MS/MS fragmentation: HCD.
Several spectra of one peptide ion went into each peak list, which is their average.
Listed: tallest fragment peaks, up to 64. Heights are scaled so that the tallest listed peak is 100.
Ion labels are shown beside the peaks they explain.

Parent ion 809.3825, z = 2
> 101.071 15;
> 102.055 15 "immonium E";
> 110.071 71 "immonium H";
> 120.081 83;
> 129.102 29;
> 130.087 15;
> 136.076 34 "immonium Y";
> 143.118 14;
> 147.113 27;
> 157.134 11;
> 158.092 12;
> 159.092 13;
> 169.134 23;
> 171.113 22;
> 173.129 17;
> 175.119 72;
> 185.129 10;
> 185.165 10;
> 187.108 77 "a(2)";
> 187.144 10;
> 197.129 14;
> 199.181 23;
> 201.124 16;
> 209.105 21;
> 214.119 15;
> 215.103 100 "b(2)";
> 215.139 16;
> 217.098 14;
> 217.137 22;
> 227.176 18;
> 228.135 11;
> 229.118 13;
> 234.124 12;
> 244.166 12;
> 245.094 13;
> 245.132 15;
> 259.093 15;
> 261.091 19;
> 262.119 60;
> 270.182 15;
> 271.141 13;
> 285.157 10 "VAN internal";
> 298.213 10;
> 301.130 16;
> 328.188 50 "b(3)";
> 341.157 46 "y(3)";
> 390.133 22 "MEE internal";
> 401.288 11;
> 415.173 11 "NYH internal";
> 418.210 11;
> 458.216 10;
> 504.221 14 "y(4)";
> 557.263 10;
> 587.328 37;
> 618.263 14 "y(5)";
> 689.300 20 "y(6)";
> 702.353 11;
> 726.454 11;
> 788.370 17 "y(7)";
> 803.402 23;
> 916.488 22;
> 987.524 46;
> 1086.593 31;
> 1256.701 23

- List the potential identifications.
  DVLMEEIVANYHAN [secure]